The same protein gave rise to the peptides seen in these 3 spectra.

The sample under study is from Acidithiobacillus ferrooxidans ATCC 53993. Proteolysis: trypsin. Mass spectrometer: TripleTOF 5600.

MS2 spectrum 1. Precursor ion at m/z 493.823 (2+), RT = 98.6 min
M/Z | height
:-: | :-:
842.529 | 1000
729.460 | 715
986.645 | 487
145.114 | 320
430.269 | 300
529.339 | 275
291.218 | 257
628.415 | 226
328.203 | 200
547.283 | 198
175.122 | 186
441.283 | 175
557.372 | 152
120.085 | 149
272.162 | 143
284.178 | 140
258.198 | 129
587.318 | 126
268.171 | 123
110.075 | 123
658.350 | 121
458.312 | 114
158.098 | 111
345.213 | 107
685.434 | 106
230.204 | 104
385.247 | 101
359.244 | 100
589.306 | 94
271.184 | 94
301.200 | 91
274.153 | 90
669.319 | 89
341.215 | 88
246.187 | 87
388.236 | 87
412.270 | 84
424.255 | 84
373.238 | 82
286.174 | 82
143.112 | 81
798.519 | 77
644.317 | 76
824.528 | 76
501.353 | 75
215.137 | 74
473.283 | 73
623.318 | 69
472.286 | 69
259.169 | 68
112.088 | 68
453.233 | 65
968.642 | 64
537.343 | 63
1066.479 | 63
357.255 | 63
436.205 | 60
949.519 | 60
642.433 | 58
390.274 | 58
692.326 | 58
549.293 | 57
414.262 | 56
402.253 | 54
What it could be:
#1 (itraq4)-LTAVLGLR (99%)
Fragment matches:
175.122 → y1
458.312 → y4
557.372 → y5
628.415 → y6
729.460 → y7
258.198 → b1
359.244 → b2
529.339 → b4
642.433 → b5
328.203 → y3-NH3
441.283 → y4-NH3
412.270 → b3-H2O
501.353 → a4
986.645 → precursor
272.162 → internal TAV
385.247 → internal TAVL
112.088 → immonium R-NH3

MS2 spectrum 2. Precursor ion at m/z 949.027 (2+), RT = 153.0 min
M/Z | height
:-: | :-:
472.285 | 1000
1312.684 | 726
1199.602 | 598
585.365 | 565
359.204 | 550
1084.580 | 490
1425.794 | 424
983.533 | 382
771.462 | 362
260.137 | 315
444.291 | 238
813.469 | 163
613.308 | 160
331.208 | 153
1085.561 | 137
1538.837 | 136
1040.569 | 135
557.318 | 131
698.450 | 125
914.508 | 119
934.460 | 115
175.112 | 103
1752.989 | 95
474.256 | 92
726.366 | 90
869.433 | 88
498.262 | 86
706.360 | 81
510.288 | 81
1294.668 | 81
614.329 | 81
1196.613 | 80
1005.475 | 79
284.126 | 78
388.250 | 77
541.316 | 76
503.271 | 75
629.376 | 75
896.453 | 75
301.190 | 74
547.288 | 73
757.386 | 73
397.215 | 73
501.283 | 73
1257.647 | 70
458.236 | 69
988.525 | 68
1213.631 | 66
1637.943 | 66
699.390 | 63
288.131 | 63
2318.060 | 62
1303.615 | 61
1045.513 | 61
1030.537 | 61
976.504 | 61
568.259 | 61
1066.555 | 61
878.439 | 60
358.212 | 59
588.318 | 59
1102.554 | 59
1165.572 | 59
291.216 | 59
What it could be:
#1 (itraq4)-DVLIIDTPDALLIADR (99%)
Fragment matches:
474.256 → y4
771.462 → y7
983.533 → y9
1084.580 → y10
1199.602 → y11
1312.684 → y12
1425.794 → y13
1538.837 → y14
1637.943 → y15
260.137 → b1
359.204 → b2
472.285 → b3
585.365 → b4
698.450 → b5
813.469 → b6
914.508 → b7
1294.668 → y12-H2O
331.208 → a2
444.291 → a3
510.288 → internal PDALL

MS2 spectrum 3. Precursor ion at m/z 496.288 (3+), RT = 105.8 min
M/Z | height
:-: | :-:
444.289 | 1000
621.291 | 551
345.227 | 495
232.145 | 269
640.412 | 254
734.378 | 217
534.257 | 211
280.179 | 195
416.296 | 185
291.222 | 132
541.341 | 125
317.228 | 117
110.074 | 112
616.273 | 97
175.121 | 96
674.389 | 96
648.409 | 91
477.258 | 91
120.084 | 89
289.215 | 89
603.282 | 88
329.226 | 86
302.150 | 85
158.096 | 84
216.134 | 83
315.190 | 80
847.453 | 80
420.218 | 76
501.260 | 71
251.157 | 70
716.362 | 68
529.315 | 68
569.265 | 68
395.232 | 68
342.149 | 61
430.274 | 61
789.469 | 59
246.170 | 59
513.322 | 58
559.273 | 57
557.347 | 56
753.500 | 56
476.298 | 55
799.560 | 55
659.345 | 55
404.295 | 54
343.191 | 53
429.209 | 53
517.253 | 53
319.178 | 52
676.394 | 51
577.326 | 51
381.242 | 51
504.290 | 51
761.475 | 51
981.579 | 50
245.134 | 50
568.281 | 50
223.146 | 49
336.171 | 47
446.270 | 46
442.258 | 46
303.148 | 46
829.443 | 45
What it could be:
#1 (itraq4)-SLVPVILSGGTGSR (99%)
Fragment matches:
175.121 → y1
319.178 → y3
420.218 → y4
534.257 → y6
621.291 → y7
734.378 → y8
847.453 → y9
232.145 → b1
345.227 → b2
444.289 → b3
541.341 → b4
640.412 → b5
753.500 → b6
302.150 → y3-NH3
603.282 → y7-H2O
716.362 → y8-H2O
829.443 → y9-H2O
317.228 → a2
416.296 → a3

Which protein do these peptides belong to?
mannose-1-phosphate guanylyltransferase (DN052_11070, A0A2W1K2H7).

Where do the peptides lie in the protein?
SLVPVILSGGTGSR (2-15), LTAVLGLR (317-324), DVLIIDTPDALLIADR (325-340).

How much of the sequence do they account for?
Sequence coverage is 8% (38 of 490 residues).